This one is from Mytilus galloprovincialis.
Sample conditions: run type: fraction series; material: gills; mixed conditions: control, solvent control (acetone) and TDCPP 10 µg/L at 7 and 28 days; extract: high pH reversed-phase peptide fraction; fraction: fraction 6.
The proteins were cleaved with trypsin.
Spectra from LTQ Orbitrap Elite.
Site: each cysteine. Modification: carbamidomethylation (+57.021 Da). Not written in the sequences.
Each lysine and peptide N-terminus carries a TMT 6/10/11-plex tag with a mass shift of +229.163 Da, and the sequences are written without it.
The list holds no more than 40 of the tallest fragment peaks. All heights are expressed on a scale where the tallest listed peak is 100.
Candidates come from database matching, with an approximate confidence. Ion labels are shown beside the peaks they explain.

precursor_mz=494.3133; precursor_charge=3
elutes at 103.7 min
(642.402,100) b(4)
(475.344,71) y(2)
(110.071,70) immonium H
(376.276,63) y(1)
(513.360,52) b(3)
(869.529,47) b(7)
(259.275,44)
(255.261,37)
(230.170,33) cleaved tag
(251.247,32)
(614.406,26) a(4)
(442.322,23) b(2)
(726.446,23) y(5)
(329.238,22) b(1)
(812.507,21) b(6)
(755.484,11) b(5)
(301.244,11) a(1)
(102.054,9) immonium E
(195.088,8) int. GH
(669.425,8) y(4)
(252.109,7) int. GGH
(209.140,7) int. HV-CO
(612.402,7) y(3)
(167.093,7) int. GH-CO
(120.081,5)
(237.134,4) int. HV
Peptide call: VLAEIGGHVK
Assignment confidence: 99%
Chemical formula: C62[13C]8H119N15[15N]2O17 | Mass error: +0.1 ppm | Explained intensity: 84% | Organism: Mytilus galloprovincialis | Neutral mass: 1479.918 Da | Residues whose order the peaks leave open: none